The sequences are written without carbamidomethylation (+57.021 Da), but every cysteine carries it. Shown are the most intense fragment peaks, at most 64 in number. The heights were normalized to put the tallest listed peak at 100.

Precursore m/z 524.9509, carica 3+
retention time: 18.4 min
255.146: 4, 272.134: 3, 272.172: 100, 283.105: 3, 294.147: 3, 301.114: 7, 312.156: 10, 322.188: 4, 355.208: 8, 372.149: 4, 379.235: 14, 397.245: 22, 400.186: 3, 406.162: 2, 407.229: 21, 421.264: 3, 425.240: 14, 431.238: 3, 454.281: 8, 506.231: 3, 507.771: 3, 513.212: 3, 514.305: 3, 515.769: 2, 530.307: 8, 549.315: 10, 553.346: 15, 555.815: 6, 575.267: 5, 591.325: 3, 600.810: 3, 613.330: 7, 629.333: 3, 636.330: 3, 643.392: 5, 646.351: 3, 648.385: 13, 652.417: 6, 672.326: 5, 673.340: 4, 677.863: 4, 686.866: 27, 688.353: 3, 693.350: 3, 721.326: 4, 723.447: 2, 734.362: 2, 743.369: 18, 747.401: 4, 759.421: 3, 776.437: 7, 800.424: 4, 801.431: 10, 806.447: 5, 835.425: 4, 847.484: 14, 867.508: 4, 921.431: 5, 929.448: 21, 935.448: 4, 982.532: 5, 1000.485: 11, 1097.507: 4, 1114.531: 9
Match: SLFDKDGSAVVVHAK
P(correct): 0.99
Competing matches: none found
Formula: C70H113N19O22; Theoretical neutral mass: 1571.8308 Da; Precursor mass error: +0.1 ppm; Bonds covered: 10 of 14; Organism: Myxococcus xanthus; Order taken from the database: S1-L2, G7-S8, H13-K15
Fragment annotation:
355.208,y3 +HAK
454.281,y4 +V
553.346,y5 +V
652.417,y6 +V
723.447,y7 +A
867.508,y9 +GS
982.532,y10 +D
555.815,y11^2 +K
613.330,y12^2 +D
686.866,y13^2 +F
591.325,b5
921.431,b9
677.863,y13-18^2
600.810,b12-18^2

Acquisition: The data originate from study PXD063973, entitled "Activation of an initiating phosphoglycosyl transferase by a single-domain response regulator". Taxon: Myxococcus xanthus DK 1622. Cells grown exponentially in 1% CTT broth; whole-cell SLS lysis, trypsin digest and DIA, or biotin labelling, streptavidin pull-down and on-bead digest with DDA; nanoLC C18, Orbitrap Exploris 480, HCD. Recorded for this sample: strain: DK1622 background; material: cells. Enzymatic digestion was performed using trypsin. The spectra come from Orbitrap Exploris 480, and fragmentation was by HCD.